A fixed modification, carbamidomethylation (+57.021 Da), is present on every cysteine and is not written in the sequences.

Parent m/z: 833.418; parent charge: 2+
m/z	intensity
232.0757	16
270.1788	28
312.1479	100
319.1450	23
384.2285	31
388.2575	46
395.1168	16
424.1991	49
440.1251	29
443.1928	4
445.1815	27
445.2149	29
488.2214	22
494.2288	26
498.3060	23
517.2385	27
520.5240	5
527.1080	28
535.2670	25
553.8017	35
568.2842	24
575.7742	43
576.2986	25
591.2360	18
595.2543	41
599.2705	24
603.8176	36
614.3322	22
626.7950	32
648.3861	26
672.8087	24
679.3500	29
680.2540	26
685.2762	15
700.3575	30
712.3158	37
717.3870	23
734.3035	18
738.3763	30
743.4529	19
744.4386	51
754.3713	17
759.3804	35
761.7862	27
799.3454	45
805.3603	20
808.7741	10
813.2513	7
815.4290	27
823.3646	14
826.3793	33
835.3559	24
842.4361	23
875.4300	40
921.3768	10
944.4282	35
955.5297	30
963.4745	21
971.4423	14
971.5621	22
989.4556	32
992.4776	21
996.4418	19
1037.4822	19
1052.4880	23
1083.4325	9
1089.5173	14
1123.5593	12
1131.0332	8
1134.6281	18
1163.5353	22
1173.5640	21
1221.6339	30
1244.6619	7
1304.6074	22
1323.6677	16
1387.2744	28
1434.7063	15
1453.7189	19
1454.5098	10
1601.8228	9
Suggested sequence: NVACSYLDINQAGLK - 0.90
Mods: only the fixed ones; Intensity explained: 9%; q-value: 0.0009; From protein: Spermatogenesis-associated protein 32 (Spata32, Q8C5V0); Taxon: Mus musculus; Measured neutral mass: 1664.821 Da
Ion assignments:
m/z 388.2575: y4+
m/z 1221.6339: y11+
m/z 445.1815: b4+
m/z 971.5621: y9+
m/z 743.4529: y7+
m/z 1134.6281: y10+
m/z 1434.7063: y13-H2O+

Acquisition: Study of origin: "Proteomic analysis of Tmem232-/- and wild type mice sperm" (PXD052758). The analysed material came from Mus musculus. Sample conditions: material: sperm from caudal epididymis; time: 8 weeks old; multiplexed genotypes: Tmem232 knockout and wild type. Enzymatic digestion was performed using trypsin. Analysis was carried out on timsTOF Pro. These are deconvoluted peaks, so an ion of higher charge, the precursor included, can appear at its 1+ m/z.